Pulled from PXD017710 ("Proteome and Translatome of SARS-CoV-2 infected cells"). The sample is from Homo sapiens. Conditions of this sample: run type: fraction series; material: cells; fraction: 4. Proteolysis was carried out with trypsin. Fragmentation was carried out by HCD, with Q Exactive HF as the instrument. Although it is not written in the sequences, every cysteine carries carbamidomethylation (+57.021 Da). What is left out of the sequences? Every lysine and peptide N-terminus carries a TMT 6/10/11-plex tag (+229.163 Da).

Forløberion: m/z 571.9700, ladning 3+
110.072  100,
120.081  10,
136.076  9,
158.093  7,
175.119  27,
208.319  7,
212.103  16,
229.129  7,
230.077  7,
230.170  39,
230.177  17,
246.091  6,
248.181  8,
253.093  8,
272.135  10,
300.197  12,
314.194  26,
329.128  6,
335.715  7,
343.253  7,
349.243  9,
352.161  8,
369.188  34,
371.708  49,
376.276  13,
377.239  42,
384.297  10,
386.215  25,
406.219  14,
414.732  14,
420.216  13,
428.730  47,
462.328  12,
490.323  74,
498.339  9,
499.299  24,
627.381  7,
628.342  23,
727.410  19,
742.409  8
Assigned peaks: y(1) +R (175.119); y(3) +PN (386.215); y(4) +I (499.299); y(5) +E (628.342); y(6) +V (727.410); b(1) +F (377.239); b(2) +L (490.323); b(3) +H (627.381); b(3)^2 (314.194); b(4) +D (742.409); b(4)^2 (371.708); b(5)^2 +N (428.730); y(1)-17 (158.093); y(2)-17 (272.135); y(3)-17 (369.188); b(5)-17^2 (420.216); a(1) (349.243); a(2) (462.328); internal PN (212.103); internal DN (230.077); internal NM (246.091); internal HD (253.093); Imm-H (110.072); Imm-F (120.081); cleaved tag (230.170)
Best match: FLHDNMVEIPNR (confidence 99%)
Molecular formula: C73[13C]4H121N20[15N]O21S
Calculated monoisotopic mass: 1712.8871 Da
Precursor error: +0.6 ppm
Share of listed intensity explained: 81%
Bonds covered: 10 of 11
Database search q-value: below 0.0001
Observed mass: 1712.888 Da
Order taken from the database: P10-N11